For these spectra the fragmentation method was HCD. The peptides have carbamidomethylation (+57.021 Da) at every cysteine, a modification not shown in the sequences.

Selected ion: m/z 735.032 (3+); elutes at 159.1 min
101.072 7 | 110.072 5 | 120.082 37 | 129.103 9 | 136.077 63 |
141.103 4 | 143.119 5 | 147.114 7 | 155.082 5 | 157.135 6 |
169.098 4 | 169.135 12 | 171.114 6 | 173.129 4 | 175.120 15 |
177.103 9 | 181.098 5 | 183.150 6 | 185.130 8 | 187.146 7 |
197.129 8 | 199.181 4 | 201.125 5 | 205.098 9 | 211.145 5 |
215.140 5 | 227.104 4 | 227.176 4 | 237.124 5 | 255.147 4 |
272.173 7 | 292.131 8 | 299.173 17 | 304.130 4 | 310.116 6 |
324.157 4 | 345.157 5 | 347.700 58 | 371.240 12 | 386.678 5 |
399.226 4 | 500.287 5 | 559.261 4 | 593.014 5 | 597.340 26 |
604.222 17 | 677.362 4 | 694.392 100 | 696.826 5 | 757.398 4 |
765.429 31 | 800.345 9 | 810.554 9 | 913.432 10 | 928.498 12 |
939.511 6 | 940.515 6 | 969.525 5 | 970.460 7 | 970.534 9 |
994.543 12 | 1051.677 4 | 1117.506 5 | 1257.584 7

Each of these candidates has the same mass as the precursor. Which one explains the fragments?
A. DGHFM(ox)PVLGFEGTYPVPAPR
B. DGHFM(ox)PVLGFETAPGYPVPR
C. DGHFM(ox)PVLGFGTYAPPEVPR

DGHFM(ox)PVLGFGTYAPPEVPR, labeled C. The b and y ions that match come to 9 for A, 10 for B and 16 for C.

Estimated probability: 99%
Identified fragments: y6+ 694.392, immonium Y 136.077, y6++ 347.700, immonium F 120.082, y7+ 765.429, y5+ 597.340, b5+ 604.222, y5++ 299.173, y1+ 175.120, y3+ 371.240, y8+ 928.498, internal PV-CO 169.135, b8+ 913.432, internal GF 205.098, internal GF-CO 177.103, b7+ 800.345, internal PV 197.129, y2+ 272.173, b9+ 970.460, b12-H2O+ 1257.584, b3+ 310.116, internal LG 171.114, immonium H 110.072, y4+ 500.287, internal LG-CO 143.119, y6-NH3+ 677.362, y2-NH3+ 255.147, internal AP-CO 141.103, internal AP 169.098, internal PE 227.104, b10++ 559.261, internal PPE 324.157